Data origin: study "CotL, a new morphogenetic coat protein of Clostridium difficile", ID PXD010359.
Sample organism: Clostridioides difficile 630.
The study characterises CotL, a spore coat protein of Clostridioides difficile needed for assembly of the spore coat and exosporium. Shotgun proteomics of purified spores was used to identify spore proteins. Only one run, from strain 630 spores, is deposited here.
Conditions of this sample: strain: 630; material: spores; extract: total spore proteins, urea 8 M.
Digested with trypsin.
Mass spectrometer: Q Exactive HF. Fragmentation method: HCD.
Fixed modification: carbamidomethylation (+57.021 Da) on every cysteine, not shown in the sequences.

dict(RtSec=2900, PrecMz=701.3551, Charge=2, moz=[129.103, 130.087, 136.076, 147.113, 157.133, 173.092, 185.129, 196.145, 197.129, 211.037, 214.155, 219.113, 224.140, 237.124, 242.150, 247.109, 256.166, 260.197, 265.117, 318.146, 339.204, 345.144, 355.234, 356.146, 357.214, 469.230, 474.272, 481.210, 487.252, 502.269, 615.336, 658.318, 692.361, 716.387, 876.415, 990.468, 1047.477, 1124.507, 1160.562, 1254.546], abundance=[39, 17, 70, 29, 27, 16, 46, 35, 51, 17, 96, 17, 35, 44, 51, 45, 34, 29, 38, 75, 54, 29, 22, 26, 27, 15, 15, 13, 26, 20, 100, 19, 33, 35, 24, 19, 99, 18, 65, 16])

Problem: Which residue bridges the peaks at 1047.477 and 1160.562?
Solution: They sit 113.085 apart, and that matches leucine or isoleucine (L/I) (residue mass 113.084).

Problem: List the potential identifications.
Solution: QLIGNCTPEELK [99%]

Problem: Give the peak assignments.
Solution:
- 129.103: y1-H2O
- 130.087: y1-NH3
- 147.113: y1
- 214.155: a2
- 224.140: b2-H2O
- 242.150: b2
- 260.197: y2
- 355.234: b3
- 356.146: internal-PEE
- 469.230: internal-PEEL
- 615.336: y5
- 716.387: y6
- 876.415: y7
- 990.468: y8
- 1047.477: y9
- 1124.507: b10-H2O
- 1160.562: y10

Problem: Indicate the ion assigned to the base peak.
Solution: What appears at m/z 615.336 is y5, namely the last 5 residues (PEELK), charge 1+.